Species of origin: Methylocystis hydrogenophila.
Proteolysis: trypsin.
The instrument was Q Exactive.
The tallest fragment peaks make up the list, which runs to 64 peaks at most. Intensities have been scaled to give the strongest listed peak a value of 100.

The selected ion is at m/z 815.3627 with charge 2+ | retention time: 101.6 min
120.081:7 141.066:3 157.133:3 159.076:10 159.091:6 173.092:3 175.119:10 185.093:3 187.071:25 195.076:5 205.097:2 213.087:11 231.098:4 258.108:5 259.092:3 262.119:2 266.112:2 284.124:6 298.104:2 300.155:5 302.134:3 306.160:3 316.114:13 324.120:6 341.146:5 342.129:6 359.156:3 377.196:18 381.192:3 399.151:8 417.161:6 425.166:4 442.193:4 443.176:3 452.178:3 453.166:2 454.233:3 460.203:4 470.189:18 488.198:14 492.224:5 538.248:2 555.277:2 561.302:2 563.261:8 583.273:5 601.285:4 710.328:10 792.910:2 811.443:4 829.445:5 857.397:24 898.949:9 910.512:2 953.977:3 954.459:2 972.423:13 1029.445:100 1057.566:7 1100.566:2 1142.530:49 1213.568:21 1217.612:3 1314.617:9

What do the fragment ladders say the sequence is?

The uncharged mass of the precursor at m/z 815.3627 (2+) is 1628.711 Da.

y series read C-terminus first; origin at water plus a proton (19.018):
y1 175.119: +156.101 = R
y2 306.160: +131.041 = M
y3 377.196: +71.036 = A
y4 492.224: +115.028 = D
y5 563.261: +71.037 = A
y6 710.328: +147.067 = F
y7 857.397: +147.069 = F
y8 972.423: +115.026 = D
y9 1029.445: +57.022 = G
y10 1142.530: +113.085 = L/I
y11 1213.568: +71.038 = A
y12 1314.617: +101.049 = T
Step from the final y ion to the whole peptide (MH+): 315.10 = an unread stretch

b-ion series, N-terminus onward, starting at 1.007 (a proton):
b ion 187.071: +186.064 = possibly W, or A + D, or E + G (order not shown)
b ion 316.114: +129.043 = E
b ion 417.161: +101.047 = T
b ion 488.198: +71.037 = A
b ion 601.285: +113.087 = L/I

Result: (186.064 Da)ETALGDFFADAMR, incomplete where a mass is shown. L is written for L/I.

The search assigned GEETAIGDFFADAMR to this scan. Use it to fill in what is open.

186.064 = GE (calculated 186.064)
Its calculated mass is 1628.714 Da, and the precursor gives 1628.711.

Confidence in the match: 99%
Marked peaks:
- imm(F), 120.081
- a2, 159.076
- int TA, 173.092
- y1, 175.119
- b2, 187.071
- int ET-H2O, 213.087
- int ET, 231.098
- int ADA, 258.108
- int EE, 259.092
- int ETA-H2O, 284.124
- b3-H2O, 298.104
- int ETA, 302.134
- y2, 306.160
- b3, 316.114
- y3, 377.196
- b4-H2O, 399.151
- b4, 417.161
- a5, 460.203
- b5-H2O, 470.189
- b5, 488.198
- y4, 492.224
- y5, 563.261
- b6-H2O, 583.273
- b6, 601.285
- y6, 710.328
- y7, 857.397
- y8, 972.423
- y9, 1029.445
- y10, 1142.530
- y11, 1213.568
- y12, 1314.617
Probable second peptide in the scan: GFGFIQPDAGGQDVFVHISAVER (3+), giving b2 205.097, b3 262.119, y5 561.302, y7 811.443, y8 910.512